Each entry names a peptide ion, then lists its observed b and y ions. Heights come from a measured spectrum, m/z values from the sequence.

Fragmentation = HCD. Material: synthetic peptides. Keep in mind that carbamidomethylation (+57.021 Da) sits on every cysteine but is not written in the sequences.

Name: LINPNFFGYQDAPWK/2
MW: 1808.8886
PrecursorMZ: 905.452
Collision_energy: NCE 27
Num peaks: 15
147.113 12 y1+
227.175 43 b2+
341.218 38 b3+
430.245 37 y3+
501.282 19 y4+
735.346 94 y12++
744.367 9 y6+
792.367 46 y13++
907.431 10 y7+
964.452 54 y8+
1111.521 65 y9+
1258.589 33 y10+
1372.632 16 y11+
1469.685 100 y12+
1583.728 23 y13+

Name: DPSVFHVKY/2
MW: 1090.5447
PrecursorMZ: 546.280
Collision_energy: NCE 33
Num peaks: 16
182.081 72 y1+
213.087 39 b2+
300.119 45 b3+
310.176 74 y2+
347.190 6 y5++
399.187 4 b4+
409.245 25 y3+
440.240 10 y7++
455.743 8 b8++
488.766 100 y8++
546.303 74 y4+
683.315 26 b6+
693.372 75 y5+
782.383 17 b7+
792.440 33 y6+
879.472 85 y7+

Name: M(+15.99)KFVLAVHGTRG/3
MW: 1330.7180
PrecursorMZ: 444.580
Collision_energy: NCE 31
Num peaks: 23
264.138 100 y5++
276.138 14 b2+
313.672 18 y6++
318.183 3 b5++
333.188 4 y3+
349.191 17 y7++
390.210 90 y4+
403.236 3 b7++
405.733 36 y8++
455.267 31 y9++
471.765 2 b8++
500.276 2 b9++
522.274 12 b4+
527.268 88 y5+
528.801 59 y10++
592.849 12 y11++
626.337 21 y6+
635.359 9 b5+
697.374 30 y7+
706.396 21 b6+
805.464 10 b7+
810.458 22 y8+
909.526 11 y9+

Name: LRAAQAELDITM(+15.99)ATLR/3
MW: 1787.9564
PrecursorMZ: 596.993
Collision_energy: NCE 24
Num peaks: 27
175.119 8 y1+
270.666 2 b5++
288.203 8 y2+
304.165 3 y5++
306.185 4 b6++
354.689 24 y6++
370.706 24 b7++
389.251 13 y3+
411.231 9 y7++
427.248 9 b8++
460.288 20 y4+
468.745 3 y8++
484.762 34 b9++
525.287 13 y9++
540.325 14 b5+
541.304 10 b10++
591.828 9 b11++
607.323 33 y5+
611.362 16 b6+
708.371 100 y6+
740.405 58 b7+
821.455 28 y7+
853.489 14 b8+
936.482 49 y8+
968.516 70 b9+
1049.566 12 y9+
1081.600 11 b10+

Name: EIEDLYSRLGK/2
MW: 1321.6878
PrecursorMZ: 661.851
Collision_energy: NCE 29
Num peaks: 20
147.113 12 y1+
204.134 16 y2+
243.134 35 b2+
317.218 7 y3+
372.177 6 b3+
418.753 9 y7++
473.319 9 y4+
476.267 12 y8++
487.203 22 b4+
540.788 44 y9++
560.352 47 y5+
597.330 13 y10++
600.288 4 b5+
723.415 100 y6+
836.499 44 y7+
951.526 62 y8+
1006.484 6 b8+
1080.568 88 y9+
1119.568 7 b9+
1176.589 9 b10+

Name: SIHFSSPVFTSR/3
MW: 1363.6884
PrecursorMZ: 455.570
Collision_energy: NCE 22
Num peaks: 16
255.637 16 y4++
262.151 6 y2+
338.182 2 b3+
353.698 17 y6++
363.199 26 y3+
378.687 64 b7++
428.222 5 b8++
485.251 2 b4+
501.756 2 b9++
510.267 100 y4+
572.283 2 b5+
609.336 8 y5+
659.315 20 b6+
706.388 2 y6+
756.367 1 b7+
855.436 13 b8+

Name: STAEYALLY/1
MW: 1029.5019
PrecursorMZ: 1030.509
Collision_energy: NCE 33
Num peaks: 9
182.081 4 y1+
189.087 9 b2+
260.124 18 b3+
295.165 23 y2+
389.167 84 b4+
552.230 41 b5+
623.267 100 b6+
736.351 44 b7+
849.435 8 b8+

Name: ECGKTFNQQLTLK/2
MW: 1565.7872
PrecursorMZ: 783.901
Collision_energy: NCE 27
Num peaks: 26
147.113 27 y1+
260.197 30 y2+
290.081 25 b2+
347.102 10 b3+
361.245 46 y3+
474.329 19 y4+
475.197 8 b4+
547.240 4 b9++
576.245 17 b5+
602.387 10 y5+
610.854 12 y10++
639.364 55 y11++
654.306 4 b11++
710.848 4 b12++
719.380 53 y12++
723.313 11 b6+
730.446 13 y6+
844.489 27 y7+
965.415 4 b8+
991.557 42 y8+
1092.605 100 y9+
1206.557 11 b10+
1220.700 9 y10+
1277.721 32 y11+
1307.605 11 b11+
1420.689 10 b12+

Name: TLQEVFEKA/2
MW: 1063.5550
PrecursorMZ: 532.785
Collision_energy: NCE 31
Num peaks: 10
215.139 43 b2+
218.150 46 y2+
297.168 6 y5++
343.198 10 b3+
347.193 20 y3+
472.240 11 b4+
494.261 56 y4+
593.329 31 y5+
722.372 43 y6+
850.430 100 y7+

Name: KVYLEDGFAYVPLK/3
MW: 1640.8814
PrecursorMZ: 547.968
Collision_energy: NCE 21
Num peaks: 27
147.113 6 y1+
228.171 3 b2+
310.194 13 y5++
317.184 2 b5++
345.713 24 y6++
357.250 41 y3+
374.697 2 b6++
391.234 3 b3+
403.208 7 b7++
419.247 15 y7++
456.318 26 y4+
476.742 7 b8++
504.318 12 b4+
512.261 9 b9++
619.381 92 y5+
626.335 3 y11++
633.361 12 b5+
643.327 2 b11++
690.419 100 y6+
691.853 3 b12++
748.388 13 b6+
805.409 84 b7+
837.487 8 y7+
894.508 8 y8+
952.477 44 b8+
1023.515 12 b9+
1186.578 3 b10+